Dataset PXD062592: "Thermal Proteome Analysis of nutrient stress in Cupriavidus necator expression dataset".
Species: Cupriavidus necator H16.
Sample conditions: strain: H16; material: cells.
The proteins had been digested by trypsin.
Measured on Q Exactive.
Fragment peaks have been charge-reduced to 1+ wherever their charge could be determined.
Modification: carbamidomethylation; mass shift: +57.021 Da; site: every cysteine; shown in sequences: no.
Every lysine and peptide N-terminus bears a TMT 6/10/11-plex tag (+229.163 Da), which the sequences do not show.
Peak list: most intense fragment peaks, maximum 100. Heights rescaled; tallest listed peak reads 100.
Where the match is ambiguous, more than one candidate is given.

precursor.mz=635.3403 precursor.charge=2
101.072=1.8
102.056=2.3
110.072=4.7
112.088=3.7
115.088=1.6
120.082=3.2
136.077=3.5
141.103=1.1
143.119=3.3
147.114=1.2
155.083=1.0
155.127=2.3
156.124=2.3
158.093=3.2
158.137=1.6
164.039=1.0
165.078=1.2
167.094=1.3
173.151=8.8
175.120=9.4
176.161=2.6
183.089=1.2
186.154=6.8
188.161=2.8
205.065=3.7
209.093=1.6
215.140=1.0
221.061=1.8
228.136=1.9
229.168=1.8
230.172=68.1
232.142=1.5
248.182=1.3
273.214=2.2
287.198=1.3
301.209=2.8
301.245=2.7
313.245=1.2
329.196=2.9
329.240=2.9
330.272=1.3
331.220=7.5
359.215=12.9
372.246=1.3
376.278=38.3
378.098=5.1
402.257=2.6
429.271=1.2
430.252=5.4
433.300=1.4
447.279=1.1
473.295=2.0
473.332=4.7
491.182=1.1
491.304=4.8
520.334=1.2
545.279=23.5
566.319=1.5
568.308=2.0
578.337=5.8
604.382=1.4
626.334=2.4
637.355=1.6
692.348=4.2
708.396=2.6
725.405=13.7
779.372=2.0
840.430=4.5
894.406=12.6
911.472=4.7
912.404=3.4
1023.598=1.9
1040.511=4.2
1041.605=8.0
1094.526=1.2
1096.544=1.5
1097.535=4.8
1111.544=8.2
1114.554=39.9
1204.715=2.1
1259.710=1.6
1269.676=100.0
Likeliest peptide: EADFSDK, high, 99%
Modified residues: only the fixed ones
Theoretical neutral mass: 1268.6654 Da
Explained intensity: 61%
Cleavages seen: 6 of 6
Protein match: Probable cytosol aminopeptidase (pepA, Q0K7F5)
Precursor neutral mass: 1268.666 Da
Interpreted peaks:
ion	m/z
Imm-E	102.06
Imm-F	120.08
cleaved tag	230.17
a1	331.22
b1	359.22
y1	376.28
a2	402.26
b2	430.25
y2-H2O	473.30
y2	491.30
b3	545.28
y3	578.34
prec-H2O++	626.33
b4	692.35
y4	725.41
y5	840.43
b6	894.41
y6	911.47
prec	1269.68